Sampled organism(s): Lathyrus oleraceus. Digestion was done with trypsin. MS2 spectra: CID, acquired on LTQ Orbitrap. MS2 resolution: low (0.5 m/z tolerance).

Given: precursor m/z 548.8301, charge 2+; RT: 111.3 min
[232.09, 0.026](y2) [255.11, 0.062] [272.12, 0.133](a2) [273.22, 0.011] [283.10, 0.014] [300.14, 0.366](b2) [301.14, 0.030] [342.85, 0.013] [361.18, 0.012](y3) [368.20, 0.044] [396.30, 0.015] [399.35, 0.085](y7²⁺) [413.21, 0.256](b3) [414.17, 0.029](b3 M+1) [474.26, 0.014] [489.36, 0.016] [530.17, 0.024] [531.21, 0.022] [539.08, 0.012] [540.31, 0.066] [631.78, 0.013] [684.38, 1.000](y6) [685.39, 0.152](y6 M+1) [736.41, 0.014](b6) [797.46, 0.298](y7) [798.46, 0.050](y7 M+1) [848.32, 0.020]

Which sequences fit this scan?
WLIPLLEGR
Probability: 99%
Competing matches: -

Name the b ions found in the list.
b2, b3 and b6.

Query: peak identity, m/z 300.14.
The annotation at m/z 300.14 is b2, which stands for the first 2 residues (WL), charge 1+.

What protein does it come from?
Acyl-CoA dehydrogenase ibr3 (KIW84_014321, A0A9D5BMW5, Pisum sativum), residues 563 to 571.

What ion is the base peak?
m/z 684.38 is identified as y6, representing the last 6 residues (PLLEGR), charge 1+.